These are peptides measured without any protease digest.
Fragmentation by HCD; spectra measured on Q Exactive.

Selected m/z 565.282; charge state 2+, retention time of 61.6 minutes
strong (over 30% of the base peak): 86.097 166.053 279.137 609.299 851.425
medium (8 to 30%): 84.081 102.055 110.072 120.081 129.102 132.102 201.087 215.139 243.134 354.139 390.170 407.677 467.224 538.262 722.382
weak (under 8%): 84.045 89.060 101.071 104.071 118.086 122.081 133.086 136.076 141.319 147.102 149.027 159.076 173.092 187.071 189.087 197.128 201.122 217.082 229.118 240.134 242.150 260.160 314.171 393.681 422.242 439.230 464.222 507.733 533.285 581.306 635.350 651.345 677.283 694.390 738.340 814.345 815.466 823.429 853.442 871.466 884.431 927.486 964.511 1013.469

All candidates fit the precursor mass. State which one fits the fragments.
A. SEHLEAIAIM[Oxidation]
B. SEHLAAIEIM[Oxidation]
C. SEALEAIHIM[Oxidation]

Candidate B. b and y ions that find a matching peak: 7 for A, 10 for B and 5 for C.

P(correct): 99%
Explained peaks: 84.045 -> imm. E-H2O, 86.097 -> imm. L/I, 102.055 -> imm. E, 110.072 -> imm. H, 166.053 -> y1, 189.087 -> a2, 215.139 -> y2-CH4SO, 217.082 -> b2, 243.134 -> internal IE, 279.137 -> y2, 314.171 -> internal AIE, 354.139 -> b3, 390.170 -> y3-H2O, 439.230 -> a4, 467.224 -> b4, 533.285 -> p-CH4SO 2+, 538.262 -> b5, 581.306 -> a6, 609.299 -> b6, 694.390 -> a7, 722.382 -> b7, 823.429 -> a8, 851.425 -> b8, 964.511 -> b9